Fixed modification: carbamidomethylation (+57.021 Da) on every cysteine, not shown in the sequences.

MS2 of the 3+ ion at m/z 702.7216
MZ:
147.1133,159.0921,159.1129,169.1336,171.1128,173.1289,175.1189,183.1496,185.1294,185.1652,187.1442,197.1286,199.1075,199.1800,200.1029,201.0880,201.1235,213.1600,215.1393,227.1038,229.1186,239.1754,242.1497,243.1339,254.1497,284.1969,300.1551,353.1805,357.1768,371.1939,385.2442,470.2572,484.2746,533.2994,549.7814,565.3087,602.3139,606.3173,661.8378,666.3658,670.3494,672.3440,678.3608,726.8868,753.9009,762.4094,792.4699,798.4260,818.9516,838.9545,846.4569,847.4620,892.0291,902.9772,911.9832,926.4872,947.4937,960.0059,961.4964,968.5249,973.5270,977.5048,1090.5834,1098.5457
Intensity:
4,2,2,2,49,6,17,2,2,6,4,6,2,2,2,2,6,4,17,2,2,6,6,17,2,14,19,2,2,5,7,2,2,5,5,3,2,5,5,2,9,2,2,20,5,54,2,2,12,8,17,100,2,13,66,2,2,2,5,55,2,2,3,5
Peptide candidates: {"AVLEGIALQIHDLAEAMRR": "99%"}
Modified residues: none | Formula: C91H156N28O27S | Error: +0.7 ppm | Intensity explained: 87% | Bond coverage: 13 of 18 | Protein match: Glycerol kinase (glpK, Q1CXI5) | Protein positions: 382-400 | Order taken from the database: A1-V2, L13-E15, A16-R18
Labelled peaks: b(2) 171.1128, y(1) 175.1189, internal-IA 185.1294, internal-VL-CO 185.1652, internal-AE 201.0880, internal-DL-CO 201.1235, internal-VL 213.1600, internal-LE-CO 215.1393, internal-DL 229.1186, internal-LQ 242.1497, internal-LE 243.1339, b(3) 284.1969, internal-LEG 300.1551, internal-EGIA 371.1939, b(5) 470.2572, y(4) 533.2994, y(9)++ 549.7814, y(10)++ 606.3173, y(11)-NH3++ 661.8378, y(11)++ 670.3494, y(12)++ 726.8868, y(13)-NH3++ 753.9009, y(13)++ 762.4094, y(14)++ 818.9516, y(15)-NH3++ 838.9545, y(7) 846.4569, y(15)++ 847.4620, y(16)-H2O++ 902.9772, y(16)++ 911.9832, y(17)-NH3++ 960.0059, y(8) 961.4964, y(17)++ 968.5249, y(9) 1098.5457

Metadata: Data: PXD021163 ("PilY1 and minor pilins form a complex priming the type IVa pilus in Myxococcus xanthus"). The sample was taken from Myxococcus xanthus DK 1622. Experimental condition: strain: DK1622 derivative. Protein digestion was performed with trypsin. The data come from Q Exactive.